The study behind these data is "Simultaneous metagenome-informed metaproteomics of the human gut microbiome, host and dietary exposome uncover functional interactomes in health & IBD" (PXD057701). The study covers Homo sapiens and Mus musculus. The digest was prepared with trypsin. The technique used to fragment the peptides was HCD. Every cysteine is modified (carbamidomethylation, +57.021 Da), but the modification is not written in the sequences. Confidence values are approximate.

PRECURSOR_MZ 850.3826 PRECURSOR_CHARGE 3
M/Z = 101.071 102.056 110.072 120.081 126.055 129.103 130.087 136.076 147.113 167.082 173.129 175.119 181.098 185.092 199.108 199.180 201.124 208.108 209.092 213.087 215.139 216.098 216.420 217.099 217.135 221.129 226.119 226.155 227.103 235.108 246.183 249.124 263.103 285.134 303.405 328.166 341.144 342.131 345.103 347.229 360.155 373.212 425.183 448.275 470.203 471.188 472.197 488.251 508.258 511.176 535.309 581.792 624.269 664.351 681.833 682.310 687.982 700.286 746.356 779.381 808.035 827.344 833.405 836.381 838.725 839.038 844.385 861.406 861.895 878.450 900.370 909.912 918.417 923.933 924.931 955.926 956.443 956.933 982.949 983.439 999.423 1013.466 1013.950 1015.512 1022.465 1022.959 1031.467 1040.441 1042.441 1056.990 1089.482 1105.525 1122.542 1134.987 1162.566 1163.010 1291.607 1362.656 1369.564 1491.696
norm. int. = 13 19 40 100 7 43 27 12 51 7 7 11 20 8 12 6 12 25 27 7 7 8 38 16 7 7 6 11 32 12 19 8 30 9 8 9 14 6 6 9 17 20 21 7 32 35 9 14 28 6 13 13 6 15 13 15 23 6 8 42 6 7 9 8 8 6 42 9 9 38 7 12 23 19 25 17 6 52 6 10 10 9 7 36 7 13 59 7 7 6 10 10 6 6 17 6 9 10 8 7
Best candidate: QPFDPENTEEAEFHVDESTTVK [99%]
Molecular formula: C110H161N27O43 | Theoretical neutral mass: 2548.1242 Da | Precursor error: +0.7 ppm | Matched intensity: 66% | Backbone bonds with an ion: 18 of 21 | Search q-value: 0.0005 | Measured neutral mass: 2548.126 Da | Residues whose order the peaks leave open: Q1-P2, F3-D4, T8-E9
Annotated peaks:
- immonium F, 120.081
- y18^2, 1031.467
- y1, 147.113
- y1-H2O, 129.103
- y7, 779.381
- prec-H2O^3, 844.385
- immonium H, 110.072
- y8, 878.450
- y9, 1015.512
- b4-NH3, 471.188
- internal PE, 227.103
- b4-H2O, 470.203
- internal FD, 263.103
- y9^2, 508.258
- y1-NH3, 130.087
- b2-NH3, 209.092
- b2-H2O, 208.108
- y16^2, 918.417
- y2, 246.183
- immonium E, 102.056
- internal PFD, 360.155
- y10, 1162.566
- y6, 664.351
- internal PEN, 341.144
- y12^2, 681.833
- a1, 101.071
- y10^2, 581.792
- y5, 535.309
- y18-NH3^2, 1022.959
- internal TV, 201.124
- y16-NH3^2, 909.912
- internal PE-CO, 199.108
- internal FD-CO, 235.108
- y12, 1362.656
- internal FH, 285.134
- y11, 1291.607
- y15^2, 861.406
- y3, 347.229
- internal DP-CO, 185.092
- y13^2, 746.356
- b12-H2O, 1369.564
- internal NT, 216.098
- y4, 448.275
- b18-H2O^2, 1042.441
- internal DP, 213.087
- y13, 1491.696
- b14-H2O^2, 827.344
- b9-H2O, 1040.441
- internal TV-CO, 173.129
- y18-H2O^2, 1022.465
- y17^2, 982.949
- b2, 226.119
- internal DPE, 342.131